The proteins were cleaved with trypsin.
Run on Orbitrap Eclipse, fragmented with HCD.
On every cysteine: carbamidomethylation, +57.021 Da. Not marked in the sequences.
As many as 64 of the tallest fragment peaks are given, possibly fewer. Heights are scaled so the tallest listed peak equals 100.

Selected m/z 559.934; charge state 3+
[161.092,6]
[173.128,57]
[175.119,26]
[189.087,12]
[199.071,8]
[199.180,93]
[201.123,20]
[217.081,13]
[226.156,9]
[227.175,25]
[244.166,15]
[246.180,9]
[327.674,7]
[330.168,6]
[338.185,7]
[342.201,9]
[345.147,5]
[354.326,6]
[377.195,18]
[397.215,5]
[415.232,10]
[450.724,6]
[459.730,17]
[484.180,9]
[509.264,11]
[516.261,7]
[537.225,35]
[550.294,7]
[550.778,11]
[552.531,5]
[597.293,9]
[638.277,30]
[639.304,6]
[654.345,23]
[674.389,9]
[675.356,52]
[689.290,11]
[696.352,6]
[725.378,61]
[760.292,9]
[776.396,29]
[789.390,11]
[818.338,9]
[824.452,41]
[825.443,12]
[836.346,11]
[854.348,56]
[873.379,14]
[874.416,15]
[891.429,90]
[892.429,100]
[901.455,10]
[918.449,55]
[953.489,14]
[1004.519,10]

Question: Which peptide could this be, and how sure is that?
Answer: {"KPGLEEAVESTCAMR": "secure"}

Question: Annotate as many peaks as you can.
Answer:
ion	m/z
y1	175.119
b2	226.156
b6++	327.674
y3	377.195
y4	537.225
y5	638.277
b6	654.345
b7	725.378
b8	824.452
y7-H2O	836.346
y7	854.348
b9	953.489

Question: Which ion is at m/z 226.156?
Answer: The peak at m/z 226.156 is the ion b2, which here means the first 2 residues (KP), charge 1+.

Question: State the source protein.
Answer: Isoleucine--tRNA ligase, mitochondrial (Iars2, A0A8C2MXZ6), residues 872 to 886; it is shared, with other genes numbering 1.